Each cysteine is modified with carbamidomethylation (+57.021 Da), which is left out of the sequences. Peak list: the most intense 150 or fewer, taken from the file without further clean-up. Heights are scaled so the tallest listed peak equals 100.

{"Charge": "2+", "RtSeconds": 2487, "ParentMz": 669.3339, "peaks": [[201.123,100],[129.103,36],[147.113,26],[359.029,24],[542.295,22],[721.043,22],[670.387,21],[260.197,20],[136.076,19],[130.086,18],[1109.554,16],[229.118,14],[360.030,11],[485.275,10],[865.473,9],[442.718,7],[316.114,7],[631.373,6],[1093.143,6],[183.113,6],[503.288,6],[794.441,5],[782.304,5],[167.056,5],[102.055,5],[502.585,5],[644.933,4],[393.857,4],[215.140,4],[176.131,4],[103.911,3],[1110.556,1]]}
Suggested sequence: DLEDAYKQDLK
Estimated probability: 0.99
Also possible: none
Calculated mass: 1336.6511 Da | Mass error: +1.6 ppm | Intensity explained: 66% | Backbone bonds with an ion: 7 of 10 | Protein match: Uncharacterized protein (HMPREF9195_00429, A0AA87NTM1) | Order not fixed by the main ion series: D1-L2, E3-D4, Q8-D9
Peak labels: {"201.12": "a2", "129.10": "y1-H2O", "147.11": "y1", "260.20": "y2", "136.08": "imm(Y)", "130.09": "y1-NH3", "1109.55": "y9", "229.12": "b2", "485.28": "y4-H2O", "865.47": "y7", "316.11": "internal-EDA", "631.37": "y5", "503.29": "y4", "794.44": "y6", "102.06": "imm(E)", "1110.56": "y9 M+1"}

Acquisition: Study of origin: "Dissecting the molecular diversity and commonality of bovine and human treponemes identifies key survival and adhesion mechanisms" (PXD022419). Experimental condition: material: cell pellet. The protease used was trypsin. Instrument | Q Exactive.